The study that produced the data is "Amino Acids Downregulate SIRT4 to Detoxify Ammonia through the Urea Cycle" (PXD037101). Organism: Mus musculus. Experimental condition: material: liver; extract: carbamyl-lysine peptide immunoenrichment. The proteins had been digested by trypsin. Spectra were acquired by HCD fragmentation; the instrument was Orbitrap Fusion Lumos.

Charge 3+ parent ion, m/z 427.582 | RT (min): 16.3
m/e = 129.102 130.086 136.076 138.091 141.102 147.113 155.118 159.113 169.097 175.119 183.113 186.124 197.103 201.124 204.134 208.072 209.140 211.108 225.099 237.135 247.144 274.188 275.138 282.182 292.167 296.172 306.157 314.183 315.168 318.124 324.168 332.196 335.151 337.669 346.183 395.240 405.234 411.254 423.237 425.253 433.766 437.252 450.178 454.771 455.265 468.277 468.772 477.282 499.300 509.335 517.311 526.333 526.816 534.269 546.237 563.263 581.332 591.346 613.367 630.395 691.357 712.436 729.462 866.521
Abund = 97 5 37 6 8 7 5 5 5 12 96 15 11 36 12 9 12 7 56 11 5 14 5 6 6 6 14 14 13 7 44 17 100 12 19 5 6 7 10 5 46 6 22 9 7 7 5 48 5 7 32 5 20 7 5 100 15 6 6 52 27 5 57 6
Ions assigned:
y1-H2O 129.102
y6 729.462
y5 630.395
y8(2+) 477.282
y7(2+) 433.766
int. VSH 324.168
a2 201.124
y4 517.311
y9(2+) 526.816
y3 332.196
y2-H2O 186.124
int. VSH-H2O 306.157
y3-H2O 314.183
y3-NH3 315.168
y2 204.134
int. VVSH 423.237
y8-H2O(2+) 468.277
b5-H2O 534.269
b2-H2O 211.108
y1 147.113
int. SHVI 437.252
y7 866.521
y5-NH3 613.367
y6-NH3 712.436
y8-NH3(2+) 468.772
y7-NH3(2+) 425.253
y4-H2O 499.300
int. VIK[Carbamidomethyl]Q 526.333
y1-NH3 130.086
Candidates:
#1 EVVSHVIK[Carbamidomethyl]QGK (confidence 0.90)
Modifications: carbamidomethylation on K8 | Elemental formula: C56H97N17O17 | Matched intensity: 47% | From protein: 4-hydroxyphenylpyruvate dioxygenase (Hpd, P49429) | Taxon: Mus musculus | Precursor neutral mass: 1279.724 Da | Stretches of unproven order: E1-V2